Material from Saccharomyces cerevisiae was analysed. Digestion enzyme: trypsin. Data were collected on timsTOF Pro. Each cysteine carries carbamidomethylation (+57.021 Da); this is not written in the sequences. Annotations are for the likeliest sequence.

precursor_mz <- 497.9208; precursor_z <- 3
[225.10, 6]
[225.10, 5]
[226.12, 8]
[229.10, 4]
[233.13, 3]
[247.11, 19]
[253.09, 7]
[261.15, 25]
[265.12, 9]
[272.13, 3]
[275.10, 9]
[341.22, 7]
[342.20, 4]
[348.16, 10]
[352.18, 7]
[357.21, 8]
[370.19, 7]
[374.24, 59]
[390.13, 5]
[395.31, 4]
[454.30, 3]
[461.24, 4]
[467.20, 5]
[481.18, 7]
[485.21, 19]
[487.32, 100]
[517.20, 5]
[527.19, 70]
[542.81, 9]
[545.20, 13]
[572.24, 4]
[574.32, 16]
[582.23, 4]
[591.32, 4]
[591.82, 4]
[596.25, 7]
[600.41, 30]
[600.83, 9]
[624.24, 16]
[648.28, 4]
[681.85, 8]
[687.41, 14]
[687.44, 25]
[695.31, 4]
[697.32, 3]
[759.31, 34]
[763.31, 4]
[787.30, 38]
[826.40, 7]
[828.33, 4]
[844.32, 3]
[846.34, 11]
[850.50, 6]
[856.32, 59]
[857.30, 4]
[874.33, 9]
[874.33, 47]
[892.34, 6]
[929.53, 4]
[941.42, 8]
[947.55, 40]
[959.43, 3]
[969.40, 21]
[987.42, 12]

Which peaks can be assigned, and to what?
y2 +NK = 261.15, y3 +L = 374.24, y4 +L = 487.32, y5 +L = 600.41, y6 +S = 687.44, y7 +Y = 850.50, y8 +P = 947.55, y9^2 +H = 542.81, y11^2 +YD = 681.85, b4 = 545.20, b7 +PYS = 892.34, y3-NH3 = 357.21, y10-H2O^2 = 591.32, y10-NH3^2 = 591.82, b2-H2O = 275.10, b3-H2O = 390.13, b4-H2O = 527.19, b5-H2O = 624.24, b6-H2O = 787.30, b7-H2O = 874.33, b8-H2O = 987.42, a4 = 517.20, int DH = 253.09, int LLN = 341.22, int PYS = 348.16, int PYSL = 461.24, int HPYS = 485.21, int PYSLL = 574.32, int PYSLLL = 687.41

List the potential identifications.
#1 EYDHPYSLLLNK, probability 99%

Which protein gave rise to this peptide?
ATP-dependent bile acid permease (YBT1, P32386), residues 1616 to 1627.